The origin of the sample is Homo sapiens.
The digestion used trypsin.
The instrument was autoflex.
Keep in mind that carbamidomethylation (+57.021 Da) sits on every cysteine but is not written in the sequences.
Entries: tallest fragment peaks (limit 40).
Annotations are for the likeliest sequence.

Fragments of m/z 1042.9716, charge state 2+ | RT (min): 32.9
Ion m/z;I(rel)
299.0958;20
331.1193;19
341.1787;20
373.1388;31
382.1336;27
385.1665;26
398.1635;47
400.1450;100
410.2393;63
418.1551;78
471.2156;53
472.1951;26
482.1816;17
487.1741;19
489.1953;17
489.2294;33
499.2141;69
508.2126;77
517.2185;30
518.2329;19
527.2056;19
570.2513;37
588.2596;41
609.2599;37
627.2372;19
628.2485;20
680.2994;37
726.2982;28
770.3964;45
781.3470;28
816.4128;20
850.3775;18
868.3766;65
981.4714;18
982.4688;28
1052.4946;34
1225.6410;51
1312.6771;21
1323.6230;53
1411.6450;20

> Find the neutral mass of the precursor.
First m/z − 1.00728, then × 2: 2083.929 Da.

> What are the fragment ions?
508.2126 (y4), 609.2599 (y5), 680.2994 (y6), 781.3470 (y7), 868.3766 (y8), 981.4714 (y9), 1052.4946 (y10), 1323.6230 (y13), 331.1193 (b3), 418.1551 (b4), 517.2185 (b5), 588.2596 (b6), 410.2393 (y4-98), 770.3964 (y8-98), 850.3775 (y8-18), 518.2329 (y10-17(2+)), 1225.6410 (y13-98), 1312.6771 (y14-98), 400.1450 (b4-18), 499.2141 (b5-18), 570.2513 (b6-18), 489.2294 (a5)

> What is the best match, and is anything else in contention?
TDNSVASSPSSAISTATPS(ph)PK [0.99]